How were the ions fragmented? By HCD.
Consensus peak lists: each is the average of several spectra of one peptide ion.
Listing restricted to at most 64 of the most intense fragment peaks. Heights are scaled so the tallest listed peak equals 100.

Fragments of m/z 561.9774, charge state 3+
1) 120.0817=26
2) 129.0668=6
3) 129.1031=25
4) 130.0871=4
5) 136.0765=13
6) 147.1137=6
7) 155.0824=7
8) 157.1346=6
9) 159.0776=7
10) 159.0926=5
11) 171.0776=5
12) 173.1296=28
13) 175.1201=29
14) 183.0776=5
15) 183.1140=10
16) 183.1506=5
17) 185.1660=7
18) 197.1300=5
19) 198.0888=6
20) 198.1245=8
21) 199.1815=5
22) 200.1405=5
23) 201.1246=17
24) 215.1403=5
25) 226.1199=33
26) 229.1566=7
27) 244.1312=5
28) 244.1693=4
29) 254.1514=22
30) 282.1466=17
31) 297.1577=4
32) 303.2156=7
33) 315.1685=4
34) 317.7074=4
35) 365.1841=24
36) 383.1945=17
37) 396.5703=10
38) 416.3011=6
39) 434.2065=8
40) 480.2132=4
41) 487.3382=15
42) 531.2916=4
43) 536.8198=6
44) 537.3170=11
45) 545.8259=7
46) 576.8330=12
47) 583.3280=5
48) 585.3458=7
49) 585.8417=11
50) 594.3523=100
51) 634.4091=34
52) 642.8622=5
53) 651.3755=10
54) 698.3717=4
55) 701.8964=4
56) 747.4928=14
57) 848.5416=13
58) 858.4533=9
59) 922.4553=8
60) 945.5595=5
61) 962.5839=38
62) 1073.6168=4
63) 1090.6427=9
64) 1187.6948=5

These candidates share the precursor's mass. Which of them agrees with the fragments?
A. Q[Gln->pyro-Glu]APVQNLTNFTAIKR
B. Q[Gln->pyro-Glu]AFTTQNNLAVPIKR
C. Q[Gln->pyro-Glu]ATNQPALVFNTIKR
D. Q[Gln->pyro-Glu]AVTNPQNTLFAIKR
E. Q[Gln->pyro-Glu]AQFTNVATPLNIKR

Answer: D
Matched b and y fragment ions: 6 for A, 5 for B, 4 for C, 19 for D and 4 for E.

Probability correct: 99%
Fragment ions: y10^2+ at 594.3523, y8 at 962.5839, y5 at 634.4091, int PQ at 226.1199, y1 at 175.1201, int VT-28 at 173.1296, F immonium at 120.0817, b4-18 at 365.1841, a3 at 254.1514, b3 at 282.1466, b4 at 383.1945, int VT at 201.1246, y4 at 487.3382, y6 at 747.4928, y7 at 848.5416, y10-17^2+ at 585.8417, y9-17^2+ at 537.3170, y11^2+ at 651.3755, int VT-18 at 183.1140, y9 at 1090.6427, int PQ-28 at 198.1245, y9^2+ at 545.8259, y10-18^2+ at 585.3458, y2 at 303.2156, a2 at 155.0824, y3 at 416.3011, y9-18^2+ at 536.8198, y3-17^2+ at 200.1405, b2 at 183.0776, y11-17^2+ at 642.8622, int TL at 215.1403, y10 at 1187.6948, int TL-18 at 197.1300, y8-17 at 945.5595, y5^2+ at 317.7074, int VTN-18 at 297.1577, int VTN at 315.1685, y12^2+ at 701.8964, y9-17 at 1073.6168, y4^2+ at 244.1693, b5-17 at 480.2132